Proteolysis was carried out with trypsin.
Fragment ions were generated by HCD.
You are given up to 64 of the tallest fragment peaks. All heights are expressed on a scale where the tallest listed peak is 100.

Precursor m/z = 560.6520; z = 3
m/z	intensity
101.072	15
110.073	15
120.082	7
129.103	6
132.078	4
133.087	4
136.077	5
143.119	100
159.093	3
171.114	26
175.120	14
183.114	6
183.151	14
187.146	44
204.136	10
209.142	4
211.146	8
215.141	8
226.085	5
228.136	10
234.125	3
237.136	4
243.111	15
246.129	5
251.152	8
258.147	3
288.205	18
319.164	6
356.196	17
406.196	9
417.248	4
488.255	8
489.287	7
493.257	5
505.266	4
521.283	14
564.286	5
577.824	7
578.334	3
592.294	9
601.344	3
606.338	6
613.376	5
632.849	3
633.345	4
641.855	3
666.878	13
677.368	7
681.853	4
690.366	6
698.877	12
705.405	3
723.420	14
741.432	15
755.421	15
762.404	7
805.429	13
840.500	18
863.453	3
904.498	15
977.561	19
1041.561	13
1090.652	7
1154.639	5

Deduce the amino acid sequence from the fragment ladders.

Since the precursor at m/z 560.6520 has charge 3+, its neutral mass is 1678.934 Da.

Start at 19.018 (water plus a proton) and follow the y series from the C-terminus:
y1 175.120: +156.102 = R
y2 288.205: +113.085 = L/I
y3 417.248: +129.043 = E
y4 564.286: +147.038 = M(+15.99)
y5 677.368: +113.082 = L/I
y6 805.429: +128.061 = Q
y7 904.498: +99.069 = V
y8 1041.561: +137.063 = H
y9 1154.639: +113.078 = L/I
Remaining mass between the last y ion and MH+: 525.30 = residues left unassigned

So far the sequence reads [525.30 Da]LHVQLM(ox)ELR, with masses in place of the unread parts. L is written for L/I.

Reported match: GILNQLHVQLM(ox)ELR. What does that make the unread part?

525.30 Da is GILNQ, whose residues add up to 525.291.
Peptide mass: 1678.919 Da (calculated).

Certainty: 0.99
Assignments: 143.119 -> a2 | 171.114 -> b2 | 977.561 -> y8-CH4SO | 288.205 -> y2 | 840.500 -> y7-CH4SO | 356.196 -> internal LNQ | 741.432 -> y6-CH4SO | 110.073 -> imm H | 243.111 -> internal NQ | 101.072 -> imm Q | 904.498 -> y7 | 755.421 -> y12++ | 175.120 -> y1 | 521.283 -> y8++ | 723.420 -> y12-CH4SO++ | 1041.561 -> y8 | 805.429 -> y6 | 666.878 -> y11-CH4SO++ | 698.877 -> y11++ | 228.136 -> internal LN | 488.255 -> internal VQLM(ox) | 251.152 -> internal LH | 489.287 -> y8-CH4SO++ | 577.824 -> y9++ | 677.368 -> y5 | 1090.652 -> y9-CH4SO | 690.366 -> y11-NH3++ | 493.257 -> internal NQLH | 1154.639 -> y9 | 613.376 -> y5-CH4SO | 564.286 -> y4 | 237.136 -> internal HV | 417.248 -> y3 | 209.142 -> internal HV-CO | 633.345 -> y10-NH3++ | 641.855 -> y10++ | 632.849 -> y10-H2O++